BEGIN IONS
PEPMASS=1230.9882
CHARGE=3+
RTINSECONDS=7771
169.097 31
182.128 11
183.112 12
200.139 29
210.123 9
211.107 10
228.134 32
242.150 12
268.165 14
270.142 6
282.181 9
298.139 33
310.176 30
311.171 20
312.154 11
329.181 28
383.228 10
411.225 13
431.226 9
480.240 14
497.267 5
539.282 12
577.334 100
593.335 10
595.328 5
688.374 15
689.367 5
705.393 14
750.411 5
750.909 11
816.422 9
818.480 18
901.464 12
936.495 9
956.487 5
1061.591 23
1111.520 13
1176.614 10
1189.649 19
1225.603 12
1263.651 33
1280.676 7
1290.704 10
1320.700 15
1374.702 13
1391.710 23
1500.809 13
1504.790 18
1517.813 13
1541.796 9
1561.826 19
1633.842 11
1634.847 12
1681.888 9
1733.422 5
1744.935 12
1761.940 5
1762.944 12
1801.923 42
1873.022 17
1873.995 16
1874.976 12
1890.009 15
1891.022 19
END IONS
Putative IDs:
  QVTPAIIETVTHQVMLQPAEIQSDGSVLQPAVYK, probability 98%
Modified residues: none; Chemical formula: C164H268N42O52S; Theoretical neutral mass: 3689.9338 Da; Mass error: +2.4 ppm; Bond coverage: 17 of 33; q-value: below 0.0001; Organism: Ruegeria pomeroyi; Precursor neutral mass: 3689.943 Da; Residues whose order the peaks leave open: Q1-V2, P4-A5, I6-H12, Q13-V14, M15-L16, P18-A19, G25-V27, P30-V32, Y33-K34
Identified fragments:
577.334,y5
1801.923,y17
298.139,internal PAE
1263.651,y12
228.134,b2
169.097,internal PA
310.176,y2
200.139,a2
329.181,b3
1391.710,y13
1061.591,y10
311.171,b3-H2O
1891.022,b17 isotope
1504.790,y14
818.480,y7
688.374,y6-NH3
1890.009,b17
480.240,b5-NH3
705.393,y6
268.165,internal PAV
411.225,internal PAEI
1517.813,b14
1500.809,b14-NH3
1374.702,y13-NH3
242.150,internal LQ
901.464,y17++
539.282,internal PAEIQ
1634.847,y15 isotope
1744.935,b16-NH3
312.154,b3-NH3
1633.842,y15
750.909,b14-NH3++
593.335,b6-NH3
383.228,internal TPAI
1176.614,y11
1290.704,b12
211.107,b2-NH3
282.181,internal PAI
210.123,b2-H2O
936.495,b9-NH3
1681.888,y31++
816.422,b15-NH3++
431.226,internal PAVY
270.142,internal TPA
750.411,b14-H2O++
956.487,y18-H2O++
1761.940,b16
497.267,b5

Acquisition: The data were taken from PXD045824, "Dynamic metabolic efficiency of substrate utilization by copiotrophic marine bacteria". Organisms in this study: Alteromonas macleodii and Ruegeria pomeroyi DSS-3. Sample conditions: strain: DSS-3; material: cells; medium: glucose + acetate. Proteins were subjected to digestion with trypsin. The mass spectrometer used for acquisition was Orbitrap Fusion.